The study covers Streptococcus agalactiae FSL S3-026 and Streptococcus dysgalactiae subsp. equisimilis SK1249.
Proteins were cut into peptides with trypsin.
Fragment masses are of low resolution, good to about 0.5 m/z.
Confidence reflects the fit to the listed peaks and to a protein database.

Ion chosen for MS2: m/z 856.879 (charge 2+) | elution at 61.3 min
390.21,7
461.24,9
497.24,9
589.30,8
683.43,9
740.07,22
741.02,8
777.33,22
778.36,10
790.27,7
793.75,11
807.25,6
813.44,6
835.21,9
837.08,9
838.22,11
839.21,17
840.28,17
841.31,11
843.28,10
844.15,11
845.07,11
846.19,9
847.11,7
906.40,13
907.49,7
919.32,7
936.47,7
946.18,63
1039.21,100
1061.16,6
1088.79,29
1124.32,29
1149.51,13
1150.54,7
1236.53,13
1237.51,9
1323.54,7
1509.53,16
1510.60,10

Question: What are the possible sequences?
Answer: SFNQSGWEGMQAWGK
Confidence in the match: 99%

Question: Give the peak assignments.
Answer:
y3+	390.21
y4+	461.24
y5+	589.30
y13++	740.07
y7+	777.33
y7+ 13C	778.36
b7-NH3+	790.27
b7+	807.25
y14++	813.44
y8+	906.40
y8+ 13C	907.49
b8-NH3+	919.32
b8+	936.47
b10+	1124.32
y10+	1149.51
y10+ 13C	1150.54
y11+	1236.53
y11+ 13C	1237.51
b12+	1323.54
b13+	1509.53
b13+ 13C	1510.60

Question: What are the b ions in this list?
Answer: b7, b8, b10, b12 and b13.

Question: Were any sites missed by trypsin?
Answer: None were missed.

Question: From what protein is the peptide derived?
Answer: BMP family ABC transporter substrate-binding protein (tmpC_1, A0A075N4B9, Streptococcus agalactiae), residues 51 to 65 (not unique: other genes encoding it, 1).